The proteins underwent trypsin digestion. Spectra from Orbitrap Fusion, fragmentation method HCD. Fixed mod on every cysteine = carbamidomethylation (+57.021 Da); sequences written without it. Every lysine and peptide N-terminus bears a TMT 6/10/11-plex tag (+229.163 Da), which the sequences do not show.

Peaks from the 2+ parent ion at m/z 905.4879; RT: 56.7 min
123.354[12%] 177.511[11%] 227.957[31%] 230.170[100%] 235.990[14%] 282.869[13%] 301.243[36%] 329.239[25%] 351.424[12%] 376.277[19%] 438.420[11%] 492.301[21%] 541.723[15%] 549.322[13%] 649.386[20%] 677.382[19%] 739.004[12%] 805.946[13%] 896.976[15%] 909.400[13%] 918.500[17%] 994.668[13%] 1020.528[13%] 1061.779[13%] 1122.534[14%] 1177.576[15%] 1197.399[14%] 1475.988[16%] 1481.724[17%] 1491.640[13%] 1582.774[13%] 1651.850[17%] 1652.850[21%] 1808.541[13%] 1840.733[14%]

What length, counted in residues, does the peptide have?
Number of residues: 13.

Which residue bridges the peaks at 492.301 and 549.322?
The spacing comes out at 57.021. That corresponds to glycine (G), residue mass 57.021.

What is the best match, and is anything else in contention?
VYGQSGAGNNWAK
Conf.: 99%

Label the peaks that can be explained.
whole tag = 230.170; a1 = 301.243; b1 = 329.239; y1 = 376.277; b2 = 492.301; b3 = 549.322; a4 = 649.386; b4 = 677.382; p-NH3++ = 896.976; y6 = 918.500; b10 = 1177.576; y12 = 1481.724